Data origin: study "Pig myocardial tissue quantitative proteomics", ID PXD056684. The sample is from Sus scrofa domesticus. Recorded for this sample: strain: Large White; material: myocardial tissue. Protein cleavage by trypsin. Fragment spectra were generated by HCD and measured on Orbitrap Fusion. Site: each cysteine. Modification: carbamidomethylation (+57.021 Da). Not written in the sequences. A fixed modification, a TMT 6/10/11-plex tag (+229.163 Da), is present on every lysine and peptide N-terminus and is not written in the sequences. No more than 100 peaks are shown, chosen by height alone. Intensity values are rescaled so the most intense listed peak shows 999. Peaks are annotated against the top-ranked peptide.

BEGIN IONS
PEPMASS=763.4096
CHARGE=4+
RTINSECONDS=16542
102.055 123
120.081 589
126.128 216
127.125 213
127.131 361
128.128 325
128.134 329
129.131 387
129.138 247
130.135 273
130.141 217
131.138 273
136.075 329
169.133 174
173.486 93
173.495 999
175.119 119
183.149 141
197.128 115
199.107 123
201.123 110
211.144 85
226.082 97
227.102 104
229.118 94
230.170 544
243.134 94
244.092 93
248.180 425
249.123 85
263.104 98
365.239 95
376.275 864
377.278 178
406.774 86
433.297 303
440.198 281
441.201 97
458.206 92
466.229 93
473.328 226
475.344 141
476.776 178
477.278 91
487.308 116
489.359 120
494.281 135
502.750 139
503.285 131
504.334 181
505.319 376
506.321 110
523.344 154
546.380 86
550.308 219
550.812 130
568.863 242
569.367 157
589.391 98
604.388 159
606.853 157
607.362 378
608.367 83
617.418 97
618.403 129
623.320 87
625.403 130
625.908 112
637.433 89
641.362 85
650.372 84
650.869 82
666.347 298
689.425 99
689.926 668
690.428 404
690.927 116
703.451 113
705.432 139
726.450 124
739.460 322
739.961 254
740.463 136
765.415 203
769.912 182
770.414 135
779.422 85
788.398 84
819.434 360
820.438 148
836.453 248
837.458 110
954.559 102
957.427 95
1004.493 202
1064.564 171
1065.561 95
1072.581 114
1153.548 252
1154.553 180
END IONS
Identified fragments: [(175.12, "y1 +R"), (957.43, "y7"), (1153.55, "y9 +PV"), (589.39, "b3 +VIF"), (726.45, "b4 +H"), (476.78, "b6²⁺ +PE"), (606.85, "b8²⁺ +FL"), (650.37, "b9²⁺ +S"), (836.45, "b13²⁺"), (641.36, "b9-H2O²⁺"), (102.06, "imm. E"), (120.08, "imm. F"), (136.08, "imm. Y"), (230.17, "whole tag"), (126.13, "reporter ion"), (127.13, "reporter ion"), (127.13, "reporter ion"), (128.13, "reporter ion"), (128.13, "reporter ion"), (129.13, "reporter ion"), (129.14, "reporter ion"), (130.14, "reporter ion"), (130.14, "reporter ion"), (131.14, "reporter ion"), (477.28, "b6²⁺ M+1"), (650.87, "b9²⁺ M+1"), (1154.55, "y9 M+1")]
Sequence: VIFHPEFLSSTSPLLPVDYEEFVR
Confidence: 0.99
Mods: only the fixed ones; Chemical formula: C142[13C]4H217N30[15N]O40; Theoretical neutral mass: 3049.6004 Da